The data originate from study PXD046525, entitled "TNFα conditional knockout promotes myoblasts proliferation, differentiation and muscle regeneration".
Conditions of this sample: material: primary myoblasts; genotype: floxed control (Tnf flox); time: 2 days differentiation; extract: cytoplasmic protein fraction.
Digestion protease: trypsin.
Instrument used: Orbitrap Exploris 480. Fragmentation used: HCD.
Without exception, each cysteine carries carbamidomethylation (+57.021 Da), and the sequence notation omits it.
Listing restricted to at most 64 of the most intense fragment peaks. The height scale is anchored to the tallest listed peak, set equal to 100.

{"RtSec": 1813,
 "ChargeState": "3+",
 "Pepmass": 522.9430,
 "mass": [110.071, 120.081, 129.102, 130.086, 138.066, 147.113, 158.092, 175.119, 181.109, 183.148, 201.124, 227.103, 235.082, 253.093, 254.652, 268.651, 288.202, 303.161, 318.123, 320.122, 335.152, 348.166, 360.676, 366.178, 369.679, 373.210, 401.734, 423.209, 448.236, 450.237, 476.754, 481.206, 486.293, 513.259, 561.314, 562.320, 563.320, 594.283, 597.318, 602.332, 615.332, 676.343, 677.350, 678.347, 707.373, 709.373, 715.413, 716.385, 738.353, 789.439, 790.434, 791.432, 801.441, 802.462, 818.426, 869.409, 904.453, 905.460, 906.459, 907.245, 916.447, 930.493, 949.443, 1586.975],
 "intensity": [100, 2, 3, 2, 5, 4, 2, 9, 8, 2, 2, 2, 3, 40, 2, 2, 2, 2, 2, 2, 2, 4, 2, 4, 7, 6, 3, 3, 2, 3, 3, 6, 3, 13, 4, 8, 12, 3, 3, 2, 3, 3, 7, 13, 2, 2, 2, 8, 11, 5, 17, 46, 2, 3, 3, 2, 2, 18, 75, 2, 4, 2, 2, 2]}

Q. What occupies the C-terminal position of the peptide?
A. The residue is lysine (K).

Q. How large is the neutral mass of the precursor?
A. By the relation M = (m/z − 1.00728) × 3, M is 1565.807 Da.

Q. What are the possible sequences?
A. RHELSDITELPEK (very high)

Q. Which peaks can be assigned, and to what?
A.
* 110.071 = imm H
* 129.102 = y1-H2O
* 130.086 = y1-NH3
* 147.113 = y1
* 268.651 = b4^2
* 303.161 = b5-H2O^2
* 360.676 = b6-H2O^2
* 369.679 = b6^2
* 373.210 = y3
* 423.209 = b3
* 486.293 = y4
* 597.318 = y5-H2O
* 615.332 = y5
* 716.385 = y6
* 738.353 = b6